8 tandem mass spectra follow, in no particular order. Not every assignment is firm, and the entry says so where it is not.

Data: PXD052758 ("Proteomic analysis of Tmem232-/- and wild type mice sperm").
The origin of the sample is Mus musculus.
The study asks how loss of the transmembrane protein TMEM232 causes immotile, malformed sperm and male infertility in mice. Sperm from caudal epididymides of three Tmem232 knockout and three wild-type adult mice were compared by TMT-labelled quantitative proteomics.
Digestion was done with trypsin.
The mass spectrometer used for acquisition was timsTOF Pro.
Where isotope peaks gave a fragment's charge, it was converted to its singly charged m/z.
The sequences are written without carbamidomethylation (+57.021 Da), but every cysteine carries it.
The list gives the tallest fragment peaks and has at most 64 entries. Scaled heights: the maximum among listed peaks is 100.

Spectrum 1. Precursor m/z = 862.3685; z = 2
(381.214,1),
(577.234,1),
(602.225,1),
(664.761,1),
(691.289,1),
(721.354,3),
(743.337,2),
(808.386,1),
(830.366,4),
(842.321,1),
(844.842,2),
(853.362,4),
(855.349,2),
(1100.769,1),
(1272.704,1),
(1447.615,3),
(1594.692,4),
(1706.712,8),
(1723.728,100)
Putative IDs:
1. EFGASECISPQDFSK plus a sodium ion in place of a proton (+21.982 Da), site not determined - about even, 40%
2. another sequence or form - about even, 60%
Fragment ions:
(381.214,1) y3,
(577.234,1) ?,
(602.225,1) ?,
(664.761,1) ?,
(691.289,1) ?,
(721.354,3) ?,
(743.337,2) y6,
(808.386,1) ?,
(830.366,4) y7,
(842.321,1) ?,
(844.842,2) ?,
(853.362,4) p-H2O 2+,
(855.349,2) ?,
(1100.769,1) ?,
(1272.704,1) ?,
(1447.615,3) y13,
(1594.692,4) y14,
(1706.712,8) ?,
(1723.728,100) p

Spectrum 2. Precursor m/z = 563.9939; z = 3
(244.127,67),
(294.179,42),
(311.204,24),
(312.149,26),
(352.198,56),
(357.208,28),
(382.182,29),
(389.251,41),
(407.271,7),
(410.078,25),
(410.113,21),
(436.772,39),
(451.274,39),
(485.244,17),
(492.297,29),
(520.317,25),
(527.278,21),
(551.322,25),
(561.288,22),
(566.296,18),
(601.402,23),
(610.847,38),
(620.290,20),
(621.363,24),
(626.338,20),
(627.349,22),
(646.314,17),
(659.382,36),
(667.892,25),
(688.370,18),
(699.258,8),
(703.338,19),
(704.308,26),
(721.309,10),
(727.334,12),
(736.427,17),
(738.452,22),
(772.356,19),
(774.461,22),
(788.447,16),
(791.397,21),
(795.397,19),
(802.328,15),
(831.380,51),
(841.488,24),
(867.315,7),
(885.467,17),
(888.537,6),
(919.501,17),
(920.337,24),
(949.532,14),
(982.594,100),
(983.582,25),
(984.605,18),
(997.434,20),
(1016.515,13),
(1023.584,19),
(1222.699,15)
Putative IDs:
1. AATLIQ(+0.98)AVWKGYLVR - less likely, 20%
2. AATLIQAVWKGYLVR(+0.98) - less likely, 10%
3. another sequence or form - more likely than not, 70%
Too few site-determining ions to place the modification firmly.
Fragment ions for the first candidate:
(244.127,67) b3,
(294.179,42) ?,
(311.204,24) ?,
(312.149,26) ?,
(352.198,56) ?,
(357.208,28) b4,
(382.182,29) ?,
(389.251,41) ?,
(407.271,7) ?,
(410.078,25) ?,
(410.113,21) ?,
(436.772,39) ?,
(451.274,39) ?,
(485.244,17) ?,
(492.297,29) ?,
(520.317,25) ?,
(527.278,21) ?,
(551.322,25) ?,
(561.288,22) ?,
(566.296,18) ?,
(601.402,23) ?,
(610.847,38) y10 2+,
(620.290,20) ?,
(621.363,24) ?,
(626.338,20) ?,
(627.349,22) ?,
(646.314,17) ?,
(659.382,36) ?,
(667.892,25) ?,
(688.370,18) ?,
(699.258,8) ?,
(703.338,19) ?,
(704.308,26) ?,
(721.309,10) ?,
(727.334,12) ?,
(736.427,17) ?,
(738.452,22) ?,
(772.356,19) ?,
(774.461,22) y13 2+,
(788.447,16) ?,
(791.397,21) ?,
(795.397,19) ?,
(802.328,15) ?,
(831.380,51) ?,
(841.488,24) ?,
(867.315,7) ?,
(885.467,17) ?,
(888.537,6) ?,
(919.501,17) ?,
(920.337,24) ?,
(949.532,14) ?,
(982.594,100) ?,
(983.582,25) ?,
(984.605,18) ?,
(997.434,20) ?,
(1016.515,13) ?,
(1023.584,19) ?,
(1222.699,15) ?

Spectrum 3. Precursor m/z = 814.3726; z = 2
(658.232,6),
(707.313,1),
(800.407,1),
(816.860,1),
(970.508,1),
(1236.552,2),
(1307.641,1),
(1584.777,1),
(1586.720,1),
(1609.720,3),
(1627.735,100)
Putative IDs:
1. VYEEDAVPGLTPCR + a sodium ion in place of a proton (+21.982 Da) (site open) - about even, 40%
2. another sequence or form - about even, 60%
Fragment ions:
(658.232,6) b5,
(707.313,1) ?,
(800.407,1) y7,
(816.860,1) ?,
(970.508,1) y9,
(1236.552,2) y11,
(1307.641,1) ?,
(1584.777,1) ?,
(1586.720,1) ?,
(1609.720,3) ?,
(1627.735,100) p

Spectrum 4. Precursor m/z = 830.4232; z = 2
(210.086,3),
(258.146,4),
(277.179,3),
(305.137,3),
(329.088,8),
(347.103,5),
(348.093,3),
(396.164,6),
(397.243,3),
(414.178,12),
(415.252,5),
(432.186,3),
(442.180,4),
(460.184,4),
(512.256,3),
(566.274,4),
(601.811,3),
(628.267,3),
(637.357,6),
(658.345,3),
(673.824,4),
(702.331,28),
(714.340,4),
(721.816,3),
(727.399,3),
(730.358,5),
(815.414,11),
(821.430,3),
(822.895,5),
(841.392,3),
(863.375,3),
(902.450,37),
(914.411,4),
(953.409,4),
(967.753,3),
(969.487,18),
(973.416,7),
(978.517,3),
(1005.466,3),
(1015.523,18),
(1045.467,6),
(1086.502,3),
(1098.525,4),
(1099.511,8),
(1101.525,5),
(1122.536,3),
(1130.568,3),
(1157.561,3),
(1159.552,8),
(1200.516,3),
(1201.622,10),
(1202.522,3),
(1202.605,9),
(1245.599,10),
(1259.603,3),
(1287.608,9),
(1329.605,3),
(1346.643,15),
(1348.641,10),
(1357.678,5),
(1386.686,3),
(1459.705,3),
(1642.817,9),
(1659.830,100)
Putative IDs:
1. SLITFEGGSMIQVQK with a sodium ion in place of a proton (+21.982 Da) (unlocalised) - about even, 40%
2. another sequence or form - about even, 60%
Fragment ions:
(210.086,3) ?,
(258.146,4) y2-NH3,
(277.179,3) ?,
(305.137,3) ?,
(329.088,8) ?,
(347.103,5) ?,
(348.093,3) ?,
(396.164,6) ?,
(397.243,3) b4-H2O,
(414.178,12) ?,
(415.252,5) b4,
(432.186,3) ?,
(442.180,4) ?,
(460.184,4) ?,
(512.256,3) ?,
(566.274,4) ?,
(601.811,3) ?,
(628.267,3) ?,
(637.357,6) ?,
(658.345,3) ?,
(673.824,4) y12 2+,
(702.331,28) ?,
(714.340,4) ?,
(721.816,3) ?,
(727.399,3) ?,
(730.358,5) y13 2+,
(815.414,11) ?,
(821.430,3) p-H2O 2+,
(822.895,5) ?,
(841.392,3) ?,
(863.375,3) ?,
(902.450,37) ?,
(914.411,4) b9,
(953.409,4) ?,
(967.753,3) ?,
(969.487,18) ?,
(973.416,7) ?,
(978.517,3) ?,
(1005.466,3) ?,
(1015.523,18) ?,
(1045.467,6) b10,
(1086.502,3) ?,
(1098.525,4) y10,
(1099.511,8) ?,
(1101.525,5) ?,
(1122.536,3) ?,
(1130.568,3) ?,
(1157.561,3) ?,
(1159.552,8) ?,
(1200.516,3) ?,
(1201.622,10) ?,
(1202.522,3) ?,
(1202.605,9) ?,
(1245.599,10) y11,
(1259.603,3) ?,
(1287.608,9) ?,
(1329.605,3) y12-NH3,
(1346.643,15) y12,
(1348.641,10) ?,
(1357.678,5) ?,
(1386.686,3) ?,
(1459.705,3) y13,
(1642.817,9) ?,
(1659.830,100) p

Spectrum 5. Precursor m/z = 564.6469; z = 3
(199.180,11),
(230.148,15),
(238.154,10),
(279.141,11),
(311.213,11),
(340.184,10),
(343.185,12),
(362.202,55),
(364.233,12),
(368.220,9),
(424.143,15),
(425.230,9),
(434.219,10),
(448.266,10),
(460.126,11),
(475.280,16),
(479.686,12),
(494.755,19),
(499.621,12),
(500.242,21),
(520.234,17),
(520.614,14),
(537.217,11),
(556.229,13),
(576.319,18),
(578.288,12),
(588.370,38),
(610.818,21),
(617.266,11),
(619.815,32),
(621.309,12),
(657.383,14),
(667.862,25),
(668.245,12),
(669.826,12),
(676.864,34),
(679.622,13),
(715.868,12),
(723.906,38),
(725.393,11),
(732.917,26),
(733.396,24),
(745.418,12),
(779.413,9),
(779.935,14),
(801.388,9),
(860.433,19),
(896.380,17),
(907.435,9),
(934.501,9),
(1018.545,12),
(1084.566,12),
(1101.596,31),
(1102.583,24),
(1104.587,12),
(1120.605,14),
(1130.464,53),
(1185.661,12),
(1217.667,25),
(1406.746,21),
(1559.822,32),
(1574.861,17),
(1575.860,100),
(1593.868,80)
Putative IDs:
1. VQLLHTQNTS(-18.01)LINTK - more likely than not, 75%
2. VQLLHT(-18.01)QNTSLINTK - less likely, 10%
3. VQLLHTQNT(-18.01)SLINTK - less likely, 5%
Too few site-determining ions to place the modification firmly.
Fragment ions for the first candidate:
(199.180,11) ?,
(230.148,15) y2-H2O,
(238.154,10) ?,
(279.141,11) ?,
(311.213,11) ?,
(340.184,10) ?,
(343.185,12) ?,
(362.202,55) y3,
(364.233,12) internal-LLH,
(368.220,9) ?,
(424.143,15) ?,
(425.230,9) ?,
(434.219,10) ?,
(448.266,10) ?,
(460.126,11) ?,
(475.280,16) y4,
(479.686,12) ?,
(494.755,19) ?,
(499.621,12) ?,
(500.242,21) ?,
(520.234,17) ?,
(520.614,14) ?,
(537.217,11) ?,
(556.229,13) ?,
(576.319,18) ?,
(578.288,12) ?,
(588.370,38) y5,
(610.818,21) y11-H2O 2+,
(617.266,11) ?,
(619.815,32) ?,
(621.309,12) ?,
(657.383,14) y6,
(667.862,25) y12-NH3 2+,
(668.245,12) ?,
(669.826,12) ?,
(676.864,34) ?,
(679.622,13) ?,
(715.868,12) ?,
(723.906,38) y13-H2O 2+,
(725.393,11) ?,
(732.917,26) y13 2+,
(733.396,24) ?,
(745.418,12) ?,
(779.413,9) ?,
(779.935,14) ?,
(801.388,9) ?,
(860.433,19) ?,
(896.380,17) ?,
(907.435,9) ?,
(934.501,9) b8,
(1018.545,12) b9-NH3,
(1084.566,12) y10-NH3,
(1101.596,31) y10,
(1102.583,24) ?,
(1104.587,12) b10,
(1120.605,14) ?,
(1130.464,53) ?,
(1185.661,12) ?,
(1217.667,25) b11,
(1406.746,21) ?,
(1559.822,32) ?,
(1574.861,17) y14-H2O,
(1575.860,100) y14-NH3,
(1593.868,80) ?

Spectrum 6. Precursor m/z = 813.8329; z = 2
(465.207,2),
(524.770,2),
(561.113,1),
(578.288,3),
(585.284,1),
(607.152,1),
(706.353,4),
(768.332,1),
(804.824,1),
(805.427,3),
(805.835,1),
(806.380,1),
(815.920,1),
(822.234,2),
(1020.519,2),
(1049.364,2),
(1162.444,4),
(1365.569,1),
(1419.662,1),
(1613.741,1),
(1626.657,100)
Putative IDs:
1. M(+15.99)D(-18.01)CSDSQVQLSCAK - less likely, 15%
2. M(+15.99)DCS(-18.01)DSQVQLSCAK - less likely, 10%
3. M(+15.99)DCSD(-18.01)SQVQLSCAK - less likely, 10%
4. another sequence or form - more likely than not, 65%
Too few site-determining ions to place the modification firmly.
Fragment ions for the first candidate:
(465.207,2) y4,
(524.770,2) ?,
(561.113,1) ?,
(578.288,3) y5,
(585.284,1) ?,
(607.152,1) b5,
(706.353,4) y6,
(768.332,1) ?,
(804.824,1) p-H2O 2+,
(805.427,3) y7,
(805.835,1) ?,
(806.380,1) ?,
(815.920,1) ?,
(822.234,2) b7,
(1020.519,2) y9,
(1049.364,2) b9,
(1162.444,4) b10,
(1365.569,1) y12-NH3,
(1419.662,1) ?,
(1613.741,1) ?,
(1626.657,100) p

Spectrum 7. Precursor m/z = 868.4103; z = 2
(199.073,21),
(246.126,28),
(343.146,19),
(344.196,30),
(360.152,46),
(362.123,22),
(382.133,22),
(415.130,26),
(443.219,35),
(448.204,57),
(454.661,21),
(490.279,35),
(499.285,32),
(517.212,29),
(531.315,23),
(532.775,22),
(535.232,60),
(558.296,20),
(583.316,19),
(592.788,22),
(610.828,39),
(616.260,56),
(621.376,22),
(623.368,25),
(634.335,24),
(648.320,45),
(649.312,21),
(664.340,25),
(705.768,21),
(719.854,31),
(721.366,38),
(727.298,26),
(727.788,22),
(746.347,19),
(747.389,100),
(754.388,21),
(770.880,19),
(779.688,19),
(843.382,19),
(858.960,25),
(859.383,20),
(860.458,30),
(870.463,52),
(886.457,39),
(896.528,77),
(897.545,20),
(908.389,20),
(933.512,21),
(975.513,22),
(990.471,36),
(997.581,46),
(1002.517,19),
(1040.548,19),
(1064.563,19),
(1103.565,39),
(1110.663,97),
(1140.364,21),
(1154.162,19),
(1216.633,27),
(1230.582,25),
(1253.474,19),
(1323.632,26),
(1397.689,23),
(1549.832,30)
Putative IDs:
1. SGTNCLENLVISN(+0.98)GEK - more likely than not, 80%
2. another sequence or form - less likely, 20%
Fragment ions:
(199.073,21) ?,
(246.126,28) ?,
(343.146,19) ?,
(344.196,30) ?,
(360.152,46) b4,
(362.123,22) ?,
(382.133,22) ?,
(415.130,26) ?,
(443.219,35) ?,
(448.204,57) y4,
(454.661,21) ?,
(490.279,35) ?,
(499.285,32) ?,
(517.212,29) ?,
(531.315,23) ?,
(532.775,22) ?,
(535.232,60) y5,
(558.296,20) ?,
(583.316,19) ?,
(592.788,22) ?,
(610.828,39) ?,
(616.260,56) ?,
(621.376,22) ?,
(623.368,25) ?,
(634.335,24) ?,
(648.320,45) y6,
(649.312,21) ?,
(664.340,25) ?,
(705.768,21) ?,
(719.854,31) ?,
(721.366,38) ?,
(727.298,26) ?,
(727.788,22) ?,
(746.347,19) ?,
(747.389,100) y7,
(754.388,21) ?,
(770.880,19) ?,
(779.688,19) ?,
(843.382,19) ?,
(858.960,25) ?,
(859.383,20) ?,
(860.458,30) y8,
(870.463,52) ?,
(886.457,39) ?,
(896.528,77) ?,
(897.545,20) ?,
(908.389,20) ?,
(933.512,21) ?,
(975.513,22) ?,
(990.471,36) ?,
(997.581,46) ?,
(1002.517,19) ?,
(1040.548,19) ?,
(1064.563,19) ?,
(1103.565,39) y10,
(1110.663,97) ?,
(1140.364,21) ?,
(1154.162,19) ?,
(1216.633,27) y11,
(1230.582,25) ?,
(1253.474,19) ?,
(1323.632,26) ?,
(1397.689,23) ?,
(1549.832,30) ?

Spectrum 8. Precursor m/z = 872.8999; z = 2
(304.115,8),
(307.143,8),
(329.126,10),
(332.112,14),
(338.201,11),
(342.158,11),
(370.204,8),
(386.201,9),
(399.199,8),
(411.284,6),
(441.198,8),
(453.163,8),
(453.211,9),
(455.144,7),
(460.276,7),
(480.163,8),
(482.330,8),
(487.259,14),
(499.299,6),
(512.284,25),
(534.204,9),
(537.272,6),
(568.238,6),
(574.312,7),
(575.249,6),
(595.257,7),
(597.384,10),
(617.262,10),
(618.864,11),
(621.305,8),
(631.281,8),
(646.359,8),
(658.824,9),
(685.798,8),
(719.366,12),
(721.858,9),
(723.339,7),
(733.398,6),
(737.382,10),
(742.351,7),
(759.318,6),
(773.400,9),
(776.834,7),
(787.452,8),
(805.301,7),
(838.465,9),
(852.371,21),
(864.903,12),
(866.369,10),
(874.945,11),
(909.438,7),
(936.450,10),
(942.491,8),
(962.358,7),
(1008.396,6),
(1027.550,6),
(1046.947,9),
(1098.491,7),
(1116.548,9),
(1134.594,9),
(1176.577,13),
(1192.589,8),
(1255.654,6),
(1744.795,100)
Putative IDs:
1. TSDETLLEDAIEVCK and a sodium ion in place of a proton (+21.982 Da), position not fixed by the fragments - about even, 40%
2. another sequence or form - about even, 60%
Fragment ions:
(304.115,8) b3,
(307.143,8) y2,
(329.126,10) ?,
(332.112,14) ?,
(338.201,11) ?,
(342.158,11) ?,
(370.204,8) ?,
(386.201,9) ?,
(399.199,8) ?,
(411.284,6) ?,
(441.198,8) ?,
(453.163,8) ?,
(453.211,9) ?,
(455.144,7) ?,
(460.276,7) ?,
(480.163,8) ?,
(482.330,8) ?,
(487.259,14) ?,
(499.299,6) ?,
(512.284,25) ?,
(534.204,9) b5,
(537.272,6) ?,
(568.238,6) ?,
(574.312,7) ?,
(575.249,6) ?,
(595.257,7) ?,
(597.384,10) ?,
(617.262,10) ?,
(618.864,11) ?,
(621.305,8) ?,
(631.281,8) ?,
(646.359,8) ?,
(658.824,9) ?,
(685.798,8) ?,
(719.366,12) y6,
(721.858,9) ?,
(723.339,7) ?,
(733.398,6) ?,
(737.382,10) ?,
(742.351,7) b7-H2O,
(759.318,6) ?,
(773.400,9) ?,
(776.834,7) ?,
(787.452,8) ?,
(805.301,7) ?,
(838.465,9) ?,
(852.371,21) ?,
(864.903,12) ?,
(866.369,10) ?,
(874.945,11) ?,
(909.438,7) ?,
(936.450,10) ?,
(942.491,8) ?,
(962.358,7) ?,
(1008.396,6) b9-H2O,
(1027.550,6) ?,
(1046.947,9) ?,
(1098.491,7) y9,
(1116.548,9) ?,
(1134.594,9) ?,
(1176.577,13) ?,
(1192.589,8) ?,
(1255.654,6) ?,
(1744.795,100) p